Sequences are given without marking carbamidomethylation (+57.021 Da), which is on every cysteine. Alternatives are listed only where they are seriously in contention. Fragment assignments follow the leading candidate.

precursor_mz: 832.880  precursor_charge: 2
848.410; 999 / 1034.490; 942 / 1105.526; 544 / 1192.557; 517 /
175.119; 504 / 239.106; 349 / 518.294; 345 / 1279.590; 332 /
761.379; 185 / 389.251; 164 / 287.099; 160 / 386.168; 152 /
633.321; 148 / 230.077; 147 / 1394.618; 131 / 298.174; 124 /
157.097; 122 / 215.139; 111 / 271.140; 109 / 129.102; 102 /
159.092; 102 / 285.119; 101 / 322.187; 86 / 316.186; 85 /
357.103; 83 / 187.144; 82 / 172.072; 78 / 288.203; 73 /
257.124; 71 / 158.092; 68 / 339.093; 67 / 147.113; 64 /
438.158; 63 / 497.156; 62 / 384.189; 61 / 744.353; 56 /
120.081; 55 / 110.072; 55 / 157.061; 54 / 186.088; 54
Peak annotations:
848.410 → y7
1034.490 → y8
1105.526 → y9
1192.557 → y10
175.119 → y1
518.294 → y4
1279.590 → y11
761.379 → y6
389.251 → y3
287.099 → int(GND)
386.168 → b4
633.321 → y5
230.077 → int(ND)
1394.618 → y12
157.097 → b2
215.139 → int(TI)
271.140 → b3
129.102 → a2
159.092 → W immonium
187.144 → int(TI-CO)
172.072 → int(GN)
288.203 → y2
158.092 → y1-NH3
744.353 → y6-NH3
Top candidate: VGNDSSAWSQDETIR
Reliability: 99%
Close rivals: none found
Monoisotopic mass: 1663.7438 Da
Intensity explained: 81%
Protein match: Double-strand break repair protein (LOC118263515, A0A2H1WIB5)
Residues: 2-16
Species: Spodoptera frugiperda
Measured neutral mass: 1663.745 Da
Order not fixed by the main ion series: V1-G2

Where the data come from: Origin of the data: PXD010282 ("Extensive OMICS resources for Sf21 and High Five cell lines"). The study covers Spodoptera frugiperda and Trichoplusia ni. Sample details: strain: Sf21; material: cells; extract: tryptic peptides, high pH reversed-phase prefractionated; method: MaxQuant Andromeda peak list, HCD FTMS. The digestion used trypsin. Fragment m/z values are singly charged equivalents where a charge could be assigned, and as recorded otherwise.